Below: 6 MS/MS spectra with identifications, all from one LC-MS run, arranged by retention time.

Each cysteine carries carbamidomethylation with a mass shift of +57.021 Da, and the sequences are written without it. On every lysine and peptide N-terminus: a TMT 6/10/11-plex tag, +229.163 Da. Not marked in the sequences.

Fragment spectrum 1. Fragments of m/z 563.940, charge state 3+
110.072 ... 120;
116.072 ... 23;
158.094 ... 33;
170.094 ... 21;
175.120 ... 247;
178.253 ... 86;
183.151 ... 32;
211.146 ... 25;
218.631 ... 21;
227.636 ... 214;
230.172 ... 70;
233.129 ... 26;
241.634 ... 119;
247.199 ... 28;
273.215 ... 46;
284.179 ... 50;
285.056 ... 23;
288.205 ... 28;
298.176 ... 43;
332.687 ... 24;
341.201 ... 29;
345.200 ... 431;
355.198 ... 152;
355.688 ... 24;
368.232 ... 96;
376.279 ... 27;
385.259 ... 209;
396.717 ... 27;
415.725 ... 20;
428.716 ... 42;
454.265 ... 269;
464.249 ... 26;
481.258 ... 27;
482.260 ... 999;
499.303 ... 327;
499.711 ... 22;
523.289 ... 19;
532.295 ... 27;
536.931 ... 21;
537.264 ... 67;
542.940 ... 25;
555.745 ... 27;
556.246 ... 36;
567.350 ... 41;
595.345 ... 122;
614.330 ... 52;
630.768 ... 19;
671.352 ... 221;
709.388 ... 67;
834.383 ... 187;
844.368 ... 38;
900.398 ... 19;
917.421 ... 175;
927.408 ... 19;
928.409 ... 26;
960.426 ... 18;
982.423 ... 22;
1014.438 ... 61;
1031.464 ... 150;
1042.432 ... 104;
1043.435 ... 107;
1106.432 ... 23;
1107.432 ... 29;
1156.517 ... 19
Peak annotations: 175.12 [y1] | 288.21 [y2] | 385.26 [y3] | 499.30 [y4] | 614.33 [y5] | 671.35 [y6] | 834.38 [y7] | 345.20 [b1] | 482.26 [b2] | 241.63 [b2 2+] | 595.35 [b3] | 298.18 [b3 2+] | 709.39 [b4] | 355.20 [b4 2+] | 428.72 [b5 2+] | 158.09 [y1-NH3] | 368.23 [y3-NH3] | 917.42 [y8-CH4SO] | 1031.46 [y9-CH4SO] | 464.25 [b2-H2O] | 454.27 [a2] | 567.35 [a3] | 183.15 [int. PL-CO] | 211.15 [int. PL] | 110.07 [imm(H)] | 230.17 [intact tag]
Candidates, best first:
1. DHINM[Oxidation]M[Dioxidation]GDNPLR, 0.90
Mods: oxidation on M5 and dioxidation on M6 | Elemental formula: C65[13C]4H113N20[15N]O24S2 | Order not fixed by the main ion series: none

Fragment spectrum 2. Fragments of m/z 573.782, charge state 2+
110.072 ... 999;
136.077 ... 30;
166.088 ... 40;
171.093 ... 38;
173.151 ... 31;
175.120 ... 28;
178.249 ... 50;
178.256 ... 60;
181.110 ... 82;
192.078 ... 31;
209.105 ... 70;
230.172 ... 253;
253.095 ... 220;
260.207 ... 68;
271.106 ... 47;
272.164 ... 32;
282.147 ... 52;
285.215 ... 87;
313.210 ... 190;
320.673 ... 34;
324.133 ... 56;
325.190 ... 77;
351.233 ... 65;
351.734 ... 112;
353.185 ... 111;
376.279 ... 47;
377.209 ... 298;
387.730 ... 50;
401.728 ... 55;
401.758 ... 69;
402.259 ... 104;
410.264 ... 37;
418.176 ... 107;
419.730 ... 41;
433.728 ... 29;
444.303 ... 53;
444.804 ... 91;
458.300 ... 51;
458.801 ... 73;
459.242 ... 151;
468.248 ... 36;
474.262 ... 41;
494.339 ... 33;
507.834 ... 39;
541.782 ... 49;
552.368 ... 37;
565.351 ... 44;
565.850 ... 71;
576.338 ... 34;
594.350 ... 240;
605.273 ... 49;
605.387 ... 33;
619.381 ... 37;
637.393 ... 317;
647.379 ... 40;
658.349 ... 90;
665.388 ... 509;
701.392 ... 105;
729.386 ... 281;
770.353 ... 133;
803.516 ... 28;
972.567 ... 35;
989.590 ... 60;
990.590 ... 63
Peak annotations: 166.09 [y1] | 418.18 [y3] | 770.35 [y7] | 377.21 [b1] | 474.26 [b2] | 658.35 [b4] | 729.39 [b5] | 433.73 [b6 2+] | 410.26 [b2-CH4SO] | 594.35 [b4-CH4SO] | 665.39 [b5-CH4SO] | 701.39 [a5] | 541.78 [precursor-CH4SO 2+] | 282.15 [int. PPS] | 324.13 [int. AHD] | 353.19 [int. PPSA] | 605.27 [int. PPSAHD] | 110.07 [imm(H)] | 230.17 [intact tag]
Candidates, best first:
1. M[Oxidation]PPSAHDF, 0.99
Mods: oxidation on M1 | Elemental formula: C48[13C]4H76N11[15N]O15S | Order not fixed by the main ion series: P3-S4

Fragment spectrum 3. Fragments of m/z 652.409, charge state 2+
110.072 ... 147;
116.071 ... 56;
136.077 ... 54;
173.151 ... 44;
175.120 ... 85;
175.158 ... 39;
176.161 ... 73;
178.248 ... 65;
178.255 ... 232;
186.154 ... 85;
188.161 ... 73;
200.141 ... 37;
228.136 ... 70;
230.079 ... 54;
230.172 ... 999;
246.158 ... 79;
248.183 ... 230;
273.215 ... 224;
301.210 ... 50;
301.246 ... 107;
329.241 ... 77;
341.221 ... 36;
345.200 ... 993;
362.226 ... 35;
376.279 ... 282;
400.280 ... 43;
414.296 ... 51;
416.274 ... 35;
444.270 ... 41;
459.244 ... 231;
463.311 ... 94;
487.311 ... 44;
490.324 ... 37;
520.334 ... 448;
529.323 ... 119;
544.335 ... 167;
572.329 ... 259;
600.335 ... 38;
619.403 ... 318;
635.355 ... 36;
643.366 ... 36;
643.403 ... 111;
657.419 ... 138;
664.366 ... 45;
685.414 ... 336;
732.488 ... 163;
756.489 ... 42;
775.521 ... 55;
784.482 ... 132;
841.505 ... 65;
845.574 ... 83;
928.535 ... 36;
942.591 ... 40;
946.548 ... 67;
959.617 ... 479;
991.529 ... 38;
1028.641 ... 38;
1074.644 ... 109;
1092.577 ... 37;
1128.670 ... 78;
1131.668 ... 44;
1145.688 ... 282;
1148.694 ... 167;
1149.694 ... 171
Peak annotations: 376.28 [y1] | 463.31 [y2] | 520.33 [y3] | 619.40 [y4] | 732.49 [y5] | 845.57 [y6] | 959.62 [y7] | 345.20 [b1] | 459.24 [b2] | 572.33 [b3] | 685.41 [b4] | 784.48 [b5] | 841.51 [b6] | 928.54 [b7] | 942.59 [y7-NH3] | 544.34 [a3] | 657.42 [a4] | 756.49 [a5] | 643.40 [precursor-H2O 2+] | 200.14 [int. NL-CO] | 228.14 [int. NL] | 341.22 [int. NLL] | 230.17 [intact tag]
Candidates, best first:
1. N[Deamidated]NLLVGSK, 0.99
Mods: deamidation on N1 | Elemental formula: C52[13C]8H104N12[15N]2O17 | Order not fixed by the main ion series: none

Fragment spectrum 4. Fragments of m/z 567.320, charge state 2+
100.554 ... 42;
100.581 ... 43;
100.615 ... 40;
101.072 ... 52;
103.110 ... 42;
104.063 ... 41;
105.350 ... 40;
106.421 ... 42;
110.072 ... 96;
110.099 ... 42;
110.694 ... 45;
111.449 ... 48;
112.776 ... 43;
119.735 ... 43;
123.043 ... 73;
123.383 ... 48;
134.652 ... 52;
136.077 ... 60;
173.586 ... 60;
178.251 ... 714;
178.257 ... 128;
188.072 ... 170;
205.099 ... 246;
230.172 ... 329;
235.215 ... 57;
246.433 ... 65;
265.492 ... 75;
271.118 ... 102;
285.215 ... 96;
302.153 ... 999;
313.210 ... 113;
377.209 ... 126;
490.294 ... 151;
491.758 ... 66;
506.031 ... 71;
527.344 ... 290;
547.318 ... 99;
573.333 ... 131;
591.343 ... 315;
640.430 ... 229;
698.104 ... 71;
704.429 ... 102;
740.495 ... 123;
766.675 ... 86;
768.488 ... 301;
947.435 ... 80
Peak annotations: 205.10 [y1] | 302.15 [y2] | 377.21 [b1] | 490.29 [b2] | 591.34 [b3] | 704.43 [b4] | 527.34 [b3-CH4SO] | 573.33 [b3-H2O] | 640.43 [b4-CH4SO] | 768.49 [b5-CH4SO] | 101.07 [imm(Q)] | 230.17 [intact tag]
Candidates, best first:
1. M[Oxidation]LTIQPW, 0.99
Mods: oxidation on M1 | Elemental formula: C50[13C]4H85N10[15N]O13S | Order not fixed by the main ion series: none

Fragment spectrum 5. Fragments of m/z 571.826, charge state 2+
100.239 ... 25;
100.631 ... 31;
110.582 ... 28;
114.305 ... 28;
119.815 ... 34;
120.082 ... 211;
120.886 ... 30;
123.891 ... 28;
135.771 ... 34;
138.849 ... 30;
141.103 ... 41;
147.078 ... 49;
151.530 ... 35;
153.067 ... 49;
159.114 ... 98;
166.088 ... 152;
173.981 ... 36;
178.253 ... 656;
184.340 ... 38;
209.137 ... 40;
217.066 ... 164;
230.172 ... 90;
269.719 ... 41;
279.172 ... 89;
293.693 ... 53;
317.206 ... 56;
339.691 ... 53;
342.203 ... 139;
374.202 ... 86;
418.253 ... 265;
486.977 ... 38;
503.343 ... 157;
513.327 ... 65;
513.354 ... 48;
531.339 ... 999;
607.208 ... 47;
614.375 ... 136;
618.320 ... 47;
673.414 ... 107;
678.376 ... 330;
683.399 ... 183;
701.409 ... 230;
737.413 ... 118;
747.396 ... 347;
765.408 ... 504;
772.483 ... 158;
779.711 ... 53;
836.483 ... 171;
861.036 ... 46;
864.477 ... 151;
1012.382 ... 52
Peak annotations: 166.09 [y1] | 279.17 [y2] | 317.21 [b1] | 418.25 [b2] | 531.34 [b3] | 678.38 [b4] | 765.41 [b5] | 864.48 [b6] | 513.33 [b3-H2O] | 614.38 [b4-CH4SO] | 701.41 [b5-CH4SO] | 747.40 [b5-H2O] | 503.34 [a3] | 737.41 [a5] | 836.48 [a6] | 120.08 [imm(F)] | 230.17 [intact tag]
Candidates, best first:
1. STLM[Oxidation]SVLF, 0.99
Mods: oxidation on M4 | Elemental formula: C49[13C]4H88N9[15N]O15S | Order not fixed by the main ion series: none

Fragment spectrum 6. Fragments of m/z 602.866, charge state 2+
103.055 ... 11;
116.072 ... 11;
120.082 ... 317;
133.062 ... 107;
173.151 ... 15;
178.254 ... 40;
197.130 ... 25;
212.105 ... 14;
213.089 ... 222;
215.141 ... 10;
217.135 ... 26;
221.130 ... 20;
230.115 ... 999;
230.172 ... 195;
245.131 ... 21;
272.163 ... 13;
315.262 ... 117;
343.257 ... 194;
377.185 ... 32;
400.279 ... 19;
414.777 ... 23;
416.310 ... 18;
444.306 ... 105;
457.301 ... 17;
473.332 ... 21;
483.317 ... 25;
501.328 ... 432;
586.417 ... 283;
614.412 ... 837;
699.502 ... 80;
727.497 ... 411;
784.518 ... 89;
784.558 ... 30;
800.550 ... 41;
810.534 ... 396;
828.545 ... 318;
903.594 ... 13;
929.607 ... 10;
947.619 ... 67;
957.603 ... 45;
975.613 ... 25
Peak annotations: 133.06 [y1] | 230.12 [y2] | 377.19 [y3] | 343.26 [b1] | 444.31 [b2] | 501.33 [b3] | 614.41 [b4] | 727.50 [b5] | 828.55 [b6] | 975.61 [b7] | 212.11 [y2-H2O] | 213.09 [y2-NH3] | 483.32 [b3-H2O] | 810.53 [b6-H2O] | 957.60 [b7-H2O] | 315.26 [a1] | 416.31 [a2] | 473.33 [a3] | 586.42 [a4] | 699.50 [a5] | 800.55 [a6] | 947.62 [a7] | 197.13 [int. IT-H2O] | 215.14 [int. IT] | 217.14 [int. FP-CO] | 245.13 [int. FP] | 272.16 [int. TGL] | 120.08 [imm(F)] | 230.17 [intact tag]
Candidates, best first:
1. ITGLITFPN, 0.99
Mods: only the fixed ones | Elemental formula: C54[13C]4H94N11[15N]O15 | Order not fixed by the main ion series: none

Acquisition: Sample organism: Desulfitobacterium hafniense DCB-2. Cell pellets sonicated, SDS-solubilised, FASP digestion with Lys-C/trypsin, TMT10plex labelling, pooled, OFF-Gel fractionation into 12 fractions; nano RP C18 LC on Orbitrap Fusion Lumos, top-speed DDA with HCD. Sample conditions: strain: DCB-2; material: cells; extract: OFF-Gel peptide fraction; fraction: 04. The protease used was trypsin. Instrument: Orbitrap Fusion Lumos; fragmentation: HCD.